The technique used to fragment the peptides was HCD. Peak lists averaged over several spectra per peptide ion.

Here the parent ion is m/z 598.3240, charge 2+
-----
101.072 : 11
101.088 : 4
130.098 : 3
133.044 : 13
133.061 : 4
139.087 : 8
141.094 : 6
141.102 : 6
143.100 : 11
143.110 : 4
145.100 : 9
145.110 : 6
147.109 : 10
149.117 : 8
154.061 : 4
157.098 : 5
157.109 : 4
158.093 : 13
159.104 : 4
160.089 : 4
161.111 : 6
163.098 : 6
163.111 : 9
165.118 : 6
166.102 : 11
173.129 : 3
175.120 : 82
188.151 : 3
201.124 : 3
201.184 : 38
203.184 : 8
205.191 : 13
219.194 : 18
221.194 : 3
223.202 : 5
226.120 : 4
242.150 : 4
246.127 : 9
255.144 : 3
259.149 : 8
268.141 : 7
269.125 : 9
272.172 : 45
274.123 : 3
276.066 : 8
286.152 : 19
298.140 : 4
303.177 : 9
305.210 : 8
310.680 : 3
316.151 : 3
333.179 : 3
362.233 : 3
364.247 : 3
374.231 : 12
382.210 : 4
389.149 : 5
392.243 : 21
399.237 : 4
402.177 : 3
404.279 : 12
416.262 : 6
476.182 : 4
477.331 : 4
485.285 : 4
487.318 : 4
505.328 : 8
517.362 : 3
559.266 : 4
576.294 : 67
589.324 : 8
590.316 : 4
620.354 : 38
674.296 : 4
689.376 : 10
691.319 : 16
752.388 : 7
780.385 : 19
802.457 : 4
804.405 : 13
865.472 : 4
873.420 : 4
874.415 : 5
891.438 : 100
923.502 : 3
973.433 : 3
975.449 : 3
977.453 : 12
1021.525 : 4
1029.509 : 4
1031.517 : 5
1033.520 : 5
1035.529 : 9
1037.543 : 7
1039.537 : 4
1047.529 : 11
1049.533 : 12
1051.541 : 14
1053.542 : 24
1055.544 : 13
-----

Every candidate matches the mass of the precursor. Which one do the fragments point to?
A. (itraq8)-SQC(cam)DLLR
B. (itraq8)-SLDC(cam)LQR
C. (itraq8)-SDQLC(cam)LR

Option B: (itraq8)-SLDC(cam)LQR. Matched fragment ions of the b and y series: 4 for A, 11 for B and 5 for C.

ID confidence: very strong
Fragment matches: {"175.120": "y1", "576.294": "y4", "620.354": "b3", "392.243": "b1", "286.152": "y2-NH3", "780.385": "b4", "691.319": "y5", "804.405": "y6", "133.044": "immonium C(cam)", "158.093": "y1-NH3", "101.072": "immonium Q", "303.177": "y2", "505.328": "b2", "589.324": "precursor-H2O++", "305.210": "tag ion", "752.388": "a4", "416.262": "y3", "389.149": "internal LDC(cam)", "559.266": "y4-NH3", "399.237": "y3-NH3", "487.318": "b2-H2O", "477.331": "a2", "1021.525": "b6", "157.109": "y1-H2O", "674.296": "y5-NH3", "402.177": "internal C(cam)LQ", "364.247": "a1"}